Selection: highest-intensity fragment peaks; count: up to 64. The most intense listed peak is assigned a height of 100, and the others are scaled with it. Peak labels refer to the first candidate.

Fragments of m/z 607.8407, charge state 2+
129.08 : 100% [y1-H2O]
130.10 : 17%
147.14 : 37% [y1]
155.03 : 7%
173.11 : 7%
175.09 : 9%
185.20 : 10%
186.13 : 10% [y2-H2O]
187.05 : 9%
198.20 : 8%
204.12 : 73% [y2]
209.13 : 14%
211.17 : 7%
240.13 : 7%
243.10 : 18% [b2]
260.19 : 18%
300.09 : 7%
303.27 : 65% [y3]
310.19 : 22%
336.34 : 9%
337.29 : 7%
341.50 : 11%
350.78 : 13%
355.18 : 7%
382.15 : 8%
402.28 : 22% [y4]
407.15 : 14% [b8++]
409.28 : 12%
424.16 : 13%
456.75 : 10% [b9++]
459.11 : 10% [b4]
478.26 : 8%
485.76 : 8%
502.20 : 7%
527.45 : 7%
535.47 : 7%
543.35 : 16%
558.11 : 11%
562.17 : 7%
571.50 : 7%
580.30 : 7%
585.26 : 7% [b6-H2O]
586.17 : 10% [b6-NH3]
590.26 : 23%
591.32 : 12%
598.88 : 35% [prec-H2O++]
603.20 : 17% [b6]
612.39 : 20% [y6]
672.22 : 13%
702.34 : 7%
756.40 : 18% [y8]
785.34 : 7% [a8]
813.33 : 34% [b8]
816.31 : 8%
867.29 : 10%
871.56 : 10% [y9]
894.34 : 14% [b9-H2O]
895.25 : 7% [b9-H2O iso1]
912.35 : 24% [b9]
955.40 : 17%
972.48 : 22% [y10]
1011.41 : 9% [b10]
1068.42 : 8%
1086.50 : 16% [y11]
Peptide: KNTDGSPIVVGK
Assignment confidence: 99%
Modifications: none; Formula: C52H91N15O18; Monoisotopic mass: 1213.6667 Da; Precursor mass error: +0.2 ppm; Matched intensity: 60%; Backbone bonds with an ion: 9 of 11; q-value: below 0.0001; From protein: Uncharacterized protein (SPN3US_0215, G5DEV8); Position in protein: 25-36; Stretches of unproven order: G5-S6, P7-I8

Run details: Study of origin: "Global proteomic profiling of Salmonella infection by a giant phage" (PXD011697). The material is from Salmonella phage SPN3US. Sample conditions: material: cells; medium: M9CA medium with glucose. Proteolysis: trypsin. Measured on Orbitrap Fusion Lumos. Fragment tolerance: 0.5 m/z.